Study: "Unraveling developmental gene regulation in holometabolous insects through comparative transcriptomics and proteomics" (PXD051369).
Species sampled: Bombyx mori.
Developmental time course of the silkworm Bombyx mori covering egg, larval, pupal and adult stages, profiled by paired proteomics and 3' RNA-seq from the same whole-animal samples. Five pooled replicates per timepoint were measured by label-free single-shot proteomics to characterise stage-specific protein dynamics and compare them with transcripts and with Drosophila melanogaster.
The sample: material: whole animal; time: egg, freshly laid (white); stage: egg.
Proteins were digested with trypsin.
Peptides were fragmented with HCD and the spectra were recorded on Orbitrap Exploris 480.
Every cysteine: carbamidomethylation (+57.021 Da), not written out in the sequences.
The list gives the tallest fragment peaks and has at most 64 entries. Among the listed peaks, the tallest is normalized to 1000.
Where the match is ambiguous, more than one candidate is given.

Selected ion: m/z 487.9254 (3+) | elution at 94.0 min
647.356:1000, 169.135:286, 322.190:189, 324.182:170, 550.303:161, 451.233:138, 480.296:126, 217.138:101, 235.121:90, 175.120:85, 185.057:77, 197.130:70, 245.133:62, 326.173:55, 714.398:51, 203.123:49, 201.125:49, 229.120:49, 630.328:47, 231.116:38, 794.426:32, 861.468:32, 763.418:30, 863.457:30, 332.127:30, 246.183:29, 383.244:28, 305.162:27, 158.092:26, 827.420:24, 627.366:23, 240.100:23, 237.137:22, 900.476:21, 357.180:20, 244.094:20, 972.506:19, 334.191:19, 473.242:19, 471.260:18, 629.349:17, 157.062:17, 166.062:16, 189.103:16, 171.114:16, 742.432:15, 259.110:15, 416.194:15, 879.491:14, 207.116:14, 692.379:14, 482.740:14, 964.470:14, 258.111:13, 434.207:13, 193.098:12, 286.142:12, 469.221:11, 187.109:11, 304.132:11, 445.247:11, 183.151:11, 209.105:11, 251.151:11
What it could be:
1. LMVEQFSFPHVK | 90%
Modifications: none | Monoisotopic mass: 1460.7486 Da | Precursor mass error: +3.9 ppm | Intensity explained: 14% | Observed mass: 1460.754 Da | Order not fixed by the main ion series: L1-M2, V3-E4, V11-K12
Ions assigned:
- y2+, 246.183
- y3+, 383.244
- y4+, 480.296
- y5+, 627.366
- y6+, 714.398
- y7+, 861.468
- b2+, 245.133
- b4+, 473.242
- y8-NH3+, 972.506
- b8-H2O+, 964.470
- a2+, 217.138